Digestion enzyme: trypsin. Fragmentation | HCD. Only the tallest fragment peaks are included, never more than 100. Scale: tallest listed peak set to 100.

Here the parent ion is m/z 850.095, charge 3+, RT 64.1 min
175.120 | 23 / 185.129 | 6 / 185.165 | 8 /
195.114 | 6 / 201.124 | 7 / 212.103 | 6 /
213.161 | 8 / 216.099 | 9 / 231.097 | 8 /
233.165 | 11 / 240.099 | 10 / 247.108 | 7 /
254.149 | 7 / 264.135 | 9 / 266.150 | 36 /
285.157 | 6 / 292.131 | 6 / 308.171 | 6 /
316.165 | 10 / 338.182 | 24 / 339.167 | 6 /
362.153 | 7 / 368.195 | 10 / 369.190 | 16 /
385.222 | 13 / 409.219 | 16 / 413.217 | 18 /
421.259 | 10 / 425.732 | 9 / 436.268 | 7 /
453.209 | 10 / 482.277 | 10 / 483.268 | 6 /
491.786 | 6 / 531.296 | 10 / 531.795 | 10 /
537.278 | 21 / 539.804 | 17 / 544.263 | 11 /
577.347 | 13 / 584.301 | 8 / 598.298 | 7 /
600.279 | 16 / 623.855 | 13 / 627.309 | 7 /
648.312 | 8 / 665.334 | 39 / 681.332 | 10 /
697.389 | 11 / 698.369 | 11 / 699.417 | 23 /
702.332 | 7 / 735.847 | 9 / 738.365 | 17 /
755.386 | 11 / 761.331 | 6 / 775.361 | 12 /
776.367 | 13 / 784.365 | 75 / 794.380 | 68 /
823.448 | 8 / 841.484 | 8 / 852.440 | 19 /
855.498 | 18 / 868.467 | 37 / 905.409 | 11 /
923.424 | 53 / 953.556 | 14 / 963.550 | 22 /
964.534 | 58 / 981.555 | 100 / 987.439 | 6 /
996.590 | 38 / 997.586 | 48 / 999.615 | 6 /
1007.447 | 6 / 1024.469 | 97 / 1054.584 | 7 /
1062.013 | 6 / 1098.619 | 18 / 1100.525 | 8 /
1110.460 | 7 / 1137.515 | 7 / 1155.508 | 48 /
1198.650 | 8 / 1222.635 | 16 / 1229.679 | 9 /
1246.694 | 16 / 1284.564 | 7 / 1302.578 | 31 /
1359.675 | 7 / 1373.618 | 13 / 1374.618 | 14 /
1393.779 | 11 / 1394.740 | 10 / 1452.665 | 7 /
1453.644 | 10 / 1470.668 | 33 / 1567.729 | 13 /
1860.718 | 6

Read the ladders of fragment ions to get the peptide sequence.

Taking the precursor at m/z 850.095 with its charge of 3+, we get a neutral mass of 2547.263 Da.

Start at 19.018 (water plus a proton) and follow the y series from the C-terminus:
y1 175.120: +156.102 = R
y2 338.182: +163.062 = Y
y3 409.219: +71.037 = A
y4 537.278: +128.059 = Q
y5 665.334: +128.056 = Q
y6 794.380: +129.046 = E
y7 923.424: +129.044 = E
y8 1024.469: +101.045 = T
y9 1155.508: +131.039 = M
y10 1302.578: +147.070 = F
y11 1373.618: +71.040 = A
y12 1470.668: +97.050 = P
y13 1567.729: +97.061 = P
Taking the last y ion from MH+ leaves 980.54 = a stretch that the mass alone does not identify

Take a proton (1.007) as the start and read the b series from the N-terminus:
b2 292.131: +291.124 = a gap that fits Q + Y (order open)
b ion 698.369: +406.238 = a stretch that the mass alone does not identify
b ion 755.386: +57.017 = G
b ion 868.467: +113.081 = L/I
b ion 981.555: +113.088 = L/I
b ion 1246.694: +265.139 = a gap that fits H + K (order open)
b ion 1393.779: +147.085 = F

These singly charged ions give only part of the sequence: <gap 291.124><gap 406.238>GLLPPAFMTEEQQAYR. Mass does not tell L from I, so L stands for either.

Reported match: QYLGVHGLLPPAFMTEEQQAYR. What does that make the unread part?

291.124 = QY (calculated 291.122)
406.238 = LGVH (calculated 406.233)
Whole peptide: calculated 2547.258 Da, measured 2547.263.

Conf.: 0.99
Explained peaks:
| m/z | ion |
|---|---|
| 175.12 | y1 |
| 338.18 | y2 |
| 409.22 | y3 |
| 537.28 | y4 |
| 665.33 | y5 |
| 794.38 | y6 |
| 923.42 | y7 |
| 1024.47 | y8 |
| 1155.51 | y9 |
| 1302.58 | y10 |
| 1373.62 | y11 |
| 1470.67 | y12 |
| 735.85 | y12 2+ |
| 1567.73 | y13 |
| 784.37 | y13 2+ |
| 292.13 | b2 |
| 698.37 | b6 |
| 755.39 | b7 |
| 868.47 | b8 |
| 981.56 | b9 |
| 539.80 | b10 2+ |
| 1246.69 | b12 |
| 623.86 | b12 2+ |
| 1393.78 | b13 |
| 697.39 | b13 2+ |
| 648.31 | y5-NH3 |
| 776.37 | y6-H2O |
| 905.41 | y7-H2O |
| 453.21 | y7-H2O 2+ |
| 1007.45 | y8-NH3 |
| 1137.52 | y9-H2O |
| 1284.56 | y10-H2O |
| 1452.67 | y12-H2O |
| 1453.64 | y12-NH3 |
| 775.36 | y13-H2O 2+ |
| 681.33 | b6-NH3 |
| 738.37 | b7-NH3 |
| 369.19 | b7-H2O 2+ |
| 425.73 | b8-H2O 2+ |
| 963.55 | b9-H2O |
| 964.53 | b9-NH3 |
| 482.28 | b9-H2O 2+ |
| 531.30 | b10-NH3 2+ |
| 1229.68 | b12-NH3 |
| 1062.01 | b19-NH3 2+ |
| 264.14 | a2 |
| 953.56 | a9 |
| 195.11 | int. PP |
| 231.10 | int. TE |
| 266.15 | int. PPA |
| 308.17 | int. HGL |
| 316.17 | int. PAF |
| 413.22 | int. PPAF |
| 421.26 | int. HGLL |
| 544.26 | int. PPAFM |
| 531.80 | b10-NH3 2+ 13C |
| 1374.62 | y11 13C |